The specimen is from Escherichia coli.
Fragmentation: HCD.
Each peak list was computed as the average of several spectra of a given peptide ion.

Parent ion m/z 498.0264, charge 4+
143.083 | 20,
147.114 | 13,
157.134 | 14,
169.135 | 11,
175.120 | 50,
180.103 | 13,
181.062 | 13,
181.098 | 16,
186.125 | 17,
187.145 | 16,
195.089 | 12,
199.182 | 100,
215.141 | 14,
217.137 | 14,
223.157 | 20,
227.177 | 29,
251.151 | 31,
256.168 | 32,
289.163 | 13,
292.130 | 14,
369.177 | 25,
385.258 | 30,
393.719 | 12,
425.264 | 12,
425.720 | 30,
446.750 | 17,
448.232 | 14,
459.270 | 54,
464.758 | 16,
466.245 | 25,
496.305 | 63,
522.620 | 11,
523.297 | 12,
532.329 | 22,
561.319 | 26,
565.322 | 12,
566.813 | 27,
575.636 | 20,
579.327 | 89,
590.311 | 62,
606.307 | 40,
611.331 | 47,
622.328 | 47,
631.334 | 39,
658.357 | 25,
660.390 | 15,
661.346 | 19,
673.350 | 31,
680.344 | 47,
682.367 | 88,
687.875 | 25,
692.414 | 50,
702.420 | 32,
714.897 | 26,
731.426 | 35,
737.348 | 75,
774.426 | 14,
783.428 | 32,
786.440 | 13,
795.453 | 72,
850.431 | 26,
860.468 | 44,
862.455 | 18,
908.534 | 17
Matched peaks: 175.120 (y1), 385.258 (y3), 523.297 (y9^2), 532.329 (y4), 565.322 (b10^2), 566.813 (y10^2), 622.328 (y11-18^2), 631.334 (y11^2), 660.390 (y5), 687.875 (y12^2), 731.426 (y6), 860.468 (y7)
Ranking:
1) EMLKLLESGKEAQFPLR	secure
Molecular formula: C89H149N23O26S | Calculated mass: 1988.0765 Da | Share of listed intensity explained: 19% | Order taken from the database: E1-L5, G9-K10, P15-L16